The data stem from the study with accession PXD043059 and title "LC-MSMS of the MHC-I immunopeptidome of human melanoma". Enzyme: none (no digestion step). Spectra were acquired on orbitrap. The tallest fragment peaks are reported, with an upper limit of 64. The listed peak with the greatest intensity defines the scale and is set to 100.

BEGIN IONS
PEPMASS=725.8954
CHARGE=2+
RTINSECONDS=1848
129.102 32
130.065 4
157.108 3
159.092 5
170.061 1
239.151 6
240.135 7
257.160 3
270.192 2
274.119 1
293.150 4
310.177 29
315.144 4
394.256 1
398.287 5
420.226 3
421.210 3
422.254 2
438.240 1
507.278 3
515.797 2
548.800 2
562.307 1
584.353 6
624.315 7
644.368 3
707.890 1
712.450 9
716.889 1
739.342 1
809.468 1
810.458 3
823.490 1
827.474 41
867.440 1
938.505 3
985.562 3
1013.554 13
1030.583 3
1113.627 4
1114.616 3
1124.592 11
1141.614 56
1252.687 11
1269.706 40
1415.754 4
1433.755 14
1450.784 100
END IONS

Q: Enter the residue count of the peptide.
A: Its length is 11 residues.

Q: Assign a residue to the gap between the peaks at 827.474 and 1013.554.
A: The peaks are 186.080 apart, matching tryptophan (W) with residue mass 186.079.

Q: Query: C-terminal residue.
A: Tyrosine, Y.

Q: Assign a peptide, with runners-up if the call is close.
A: RIKGEKDWQKY
Est. probability: 0.99

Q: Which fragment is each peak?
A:
159.092 immonium W
257.160 int(QK)
270.192 b2
293.150 y2-NH3
310.177 y2
315.144 int(WQ)
398.287 b3
420.226 y3-H2O
421.210 y3-NH3
438.240 y3
507.278 b8++
562.307 b9-H2O++
584.353 b5
624.315 y4
712.450 b6
716.889 precursor-H2O++
739.342 y5
809.468 b7-H2O
810.458 b7-NH3
827.474 b7
867.440 y6
985.562 a8
1013.554 b8
1124.592 b9-NH3
1141.614 b9
1252.687 b10-NH3
1269.706 b10
1450.784 precursor

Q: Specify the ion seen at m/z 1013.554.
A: It is b8 at m/z 1013.554: the first 8 residues (RIKGEKDW), charge 1+.

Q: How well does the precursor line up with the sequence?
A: The calculated m/z equals 725.8937; accordingly, the error equals +2.3 ppm.

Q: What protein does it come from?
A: DNA topoisomerase 1 (TOP1, P11387), residues 434 to 444.

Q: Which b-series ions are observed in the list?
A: b2, b3, b5, b6, b7, b8, b9 and b10.